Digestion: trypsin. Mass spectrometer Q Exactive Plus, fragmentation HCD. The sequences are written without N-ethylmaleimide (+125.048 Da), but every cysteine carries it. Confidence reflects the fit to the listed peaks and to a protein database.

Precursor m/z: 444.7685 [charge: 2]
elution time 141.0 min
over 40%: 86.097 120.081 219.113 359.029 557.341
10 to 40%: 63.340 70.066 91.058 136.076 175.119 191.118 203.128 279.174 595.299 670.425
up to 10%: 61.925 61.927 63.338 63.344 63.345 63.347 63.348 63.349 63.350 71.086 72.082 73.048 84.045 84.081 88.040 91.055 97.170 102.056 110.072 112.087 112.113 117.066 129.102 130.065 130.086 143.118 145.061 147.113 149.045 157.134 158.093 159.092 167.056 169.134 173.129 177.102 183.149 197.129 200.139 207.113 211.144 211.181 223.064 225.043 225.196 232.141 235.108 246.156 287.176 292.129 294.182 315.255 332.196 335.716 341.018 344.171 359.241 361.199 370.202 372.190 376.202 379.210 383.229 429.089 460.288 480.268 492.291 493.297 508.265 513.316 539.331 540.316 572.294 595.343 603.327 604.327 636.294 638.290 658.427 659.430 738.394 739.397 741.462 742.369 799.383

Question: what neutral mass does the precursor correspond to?
887.522 Da, found by subtracting 1.00728 from the m/z and multiplying the difference by 2.

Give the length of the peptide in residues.
Peptide length = 8 residues.

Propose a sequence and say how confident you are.
FALPTLAR (0.99)

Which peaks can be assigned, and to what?
175.119 → y1
246.156 → y2
359.241 → y3
460.288 → y4
557.341 → y5
279.174 → y5^2
670.425 → y6
335.716 → y6^2
741.462 → y7
219.113 → b2
332.196 → b3
158.093 → y1-17
539.331 → y5-18
540.316 → y5-17
191.118 → a2
183.149 → internal LP-28
211.144 → internal LP
383.229 → internal ALPT
70.066 → Imm-P
86.097 → Imm-L/I
112.087 → Imm-R-17
120.081 → Imm-F

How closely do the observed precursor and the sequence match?
Theoretical m/z = 444.7687, thus error = -0.5 ppm.

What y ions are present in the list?
y1, y2, y3, y4, y5, y6 and y7.

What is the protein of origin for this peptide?
Mediator of RNA polymerase II transcription subunit 12 (kto, Q9VW47), residues 1230 to 1237.